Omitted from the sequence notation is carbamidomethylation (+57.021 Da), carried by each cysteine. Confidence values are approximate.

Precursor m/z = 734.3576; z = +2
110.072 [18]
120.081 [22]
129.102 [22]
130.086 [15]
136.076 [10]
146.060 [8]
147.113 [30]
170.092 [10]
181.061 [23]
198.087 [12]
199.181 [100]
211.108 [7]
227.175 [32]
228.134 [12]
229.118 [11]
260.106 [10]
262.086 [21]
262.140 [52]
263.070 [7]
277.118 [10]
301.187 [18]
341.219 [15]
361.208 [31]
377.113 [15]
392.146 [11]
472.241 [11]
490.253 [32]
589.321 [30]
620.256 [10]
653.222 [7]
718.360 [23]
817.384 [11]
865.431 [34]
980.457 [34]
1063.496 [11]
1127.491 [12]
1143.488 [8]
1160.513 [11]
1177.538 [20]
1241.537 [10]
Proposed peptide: ILNM[Oxidation]DFEVEVDK (prob. 0.99)
Modifications: oxidation on M4 | Formula: C64H102N14O23S | Monoisotopic mass: 1466.6963 Da | Mass error: +3.0 ppm | Matched intensity: 80% | Cleavages seen: 10 of 11 | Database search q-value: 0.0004 | Order taken from the database: none
Peak annotations:
immonium F 120.081
y(1)-H2O 129.102
y(1)-NH3 130.086
y(1) 147.113
a(2) 199.181
internal EV-H2O 211.108
b(2) 227.175
internal LN 228.134
internal EV 229.118
internal NM[Oxidation] 262.086
y(2) 262.140
internal M[Oxidation]D 263.070
internal FE 277.118
b(3) 341.219
y(3) 361.208
internal NM[Oxidation]D 377.113
internal DFE 392.146
y(4)-H2O 472.241
y(4) 490.253
y(5) 589.321
y(6) 718.360
y(7) 865.431
y(8) 980.457
y(9)-CH4SO 1063.496
y(9) 1127.491
y(10)-CH4SO 1177.538
y(10) 1241.537

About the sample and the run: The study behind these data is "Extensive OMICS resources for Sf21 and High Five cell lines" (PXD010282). Species listed for the study: Spodoptera frugiperda and Trichoplusia ni. Sample conditions: strain: Sf21; material: cells; extract: tryptic peptides, high pH reversed-phase prefractionated; method: MaxQuant Andromeda peak list, HCD FTMS. The enzyme used for digestion was trypsin. Fragments with a clear isotope pattern were recalculated as singly charged ions.